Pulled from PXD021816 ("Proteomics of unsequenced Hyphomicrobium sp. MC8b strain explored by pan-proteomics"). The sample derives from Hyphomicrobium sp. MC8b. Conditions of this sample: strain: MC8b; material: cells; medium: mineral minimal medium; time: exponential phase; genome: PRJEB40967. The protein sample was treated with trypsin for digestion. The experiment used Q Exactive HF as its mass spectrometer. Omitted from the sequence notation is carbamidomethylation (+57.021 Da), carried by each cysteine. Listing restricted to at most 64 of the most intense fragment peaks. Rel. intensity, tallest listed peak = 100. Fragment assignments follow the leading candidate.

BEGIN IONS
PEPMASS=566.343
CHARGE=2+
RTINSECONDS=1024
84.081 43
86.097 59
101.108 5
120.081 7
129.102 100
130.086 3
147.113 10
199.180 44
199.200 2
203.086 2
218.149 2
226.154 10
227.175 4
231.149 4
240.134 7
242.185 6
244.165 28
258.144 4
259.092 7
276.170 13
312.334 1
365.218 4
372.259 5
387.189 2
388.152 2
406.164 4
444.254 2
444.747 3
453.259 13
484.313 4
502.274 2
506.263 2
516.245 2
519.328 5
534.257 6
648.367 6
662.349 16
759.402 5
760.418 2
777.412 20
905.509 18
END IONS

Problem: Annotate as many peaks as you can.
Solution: 147.113 is y(1)+ +K, 244.165 is y(2)+ +P, 372.259 is y(3)+ +K, 519.328 is y(4)+ +F, 648.367 is y(5)+ +E, 777.412 is y(6)+ +E, 905.509 is y(7)+ +K, 453.259 is y(7)++, 227.175 is b(2)+ +LI, 484.313 is b(4)+ +KE, 760.418 is b(6)+ +EF, 129.102 is y(1)-H2O+, 130.086 is y(1)-NH3+, 226.154 is y(2)-H2O+, 759.402 is y(6)-H2O+, 444.254 is y(7)-H2O++, 444.747 is y(7)-NH3++, 199.180 is a(2)+, 240.134 is internal KE-H2O, 242.185 is internal IK, 258.144 is internal KE, 259.092 is internal EE, 276.170 is internal FK, 387.189 is internal KEE, 534.257 is internal KEEF, 84.081 is imm. K-NH3, 86.097 is imm. L/I, 101.108 is imm. K, 120.081 is imm. F

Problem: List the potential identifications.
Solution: LIKEEFKPK, 99%

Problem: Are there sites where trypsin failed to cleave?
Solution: No cut occurred after K3, so the count is 1.

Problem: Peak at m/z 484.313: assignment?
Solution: The peak at m/z 484.313 comes from b(4)+, that is, the first 4 residues (LIKE), charge 1+.